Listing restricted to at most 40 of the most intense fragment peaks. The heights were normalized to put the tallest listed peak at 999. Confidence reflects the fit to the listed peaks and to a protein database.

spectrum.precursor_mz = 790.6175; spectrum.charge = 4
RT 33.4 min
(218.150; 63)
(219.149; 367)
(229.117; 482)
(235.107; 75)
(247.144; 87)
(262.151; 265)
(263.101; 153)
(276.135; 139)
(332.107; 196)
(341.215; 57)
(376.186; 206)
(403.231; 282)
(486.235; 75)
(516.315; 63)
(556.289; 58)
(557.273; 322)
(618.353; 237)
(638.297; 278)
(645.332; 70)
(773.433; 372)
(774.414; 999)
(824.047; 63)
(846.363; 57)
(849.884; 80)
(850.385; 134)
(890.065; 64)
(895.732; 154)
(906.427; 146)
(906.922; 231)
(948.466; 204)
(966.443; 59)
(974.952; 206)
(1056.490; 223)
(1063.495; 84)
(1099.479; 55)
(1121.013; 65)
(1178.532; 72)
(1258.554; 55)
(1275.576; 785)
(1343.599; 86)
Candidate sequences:
- LDFVTDDLEYHLANTHPDDTNDKVESR - firm, 99%
Modified residues: none | Error: -0.6 ppm | Share of listed intensity explained: 63% | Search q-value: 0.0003 | Protein match: ARS-binding factor 1 (ABF1, P14164) | Species: Saccharomyces cerevisiae | Measured neutral mass: 3158.441 Da | Order not fixed by the main ion series: L1-D2, T5-L8, A13-H16, T20-D22, K23-E25, S26-R27
Fragment annotation:
1275.58 → y11
229.12 → b2
219.15 → int. FV-CO
638.30 → y11++
262.15 → y2
618.35 → y5
906.92 → y16++ isotope
1056.49 → y18++
376.19 → b3
974.95 → y17++
948.47 → y8
332.11 → int. TDD
895.73 → y23+++
263.10 → int. DF
906.43 → y16++
850.39 → y15++ isotope
247.14 → int. FV
1063.50 → y9
849.88 → y15++
235.11 → int. DF-CO
1178.53 → y10
1121.01 → y19++
966.44 → y17-NH3++
1258.55 → y11-NH3

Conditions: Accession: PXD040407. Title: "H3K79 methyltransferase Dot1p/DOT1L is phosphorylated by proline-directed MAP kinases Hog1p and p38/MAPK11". The sample was obtained from Saccharomyces cerevisiae. The sample: material: purified Dot1p protein (gel band). Enzyme: trypsin. The experiment used Q Exactive HF as its mass spectrometer.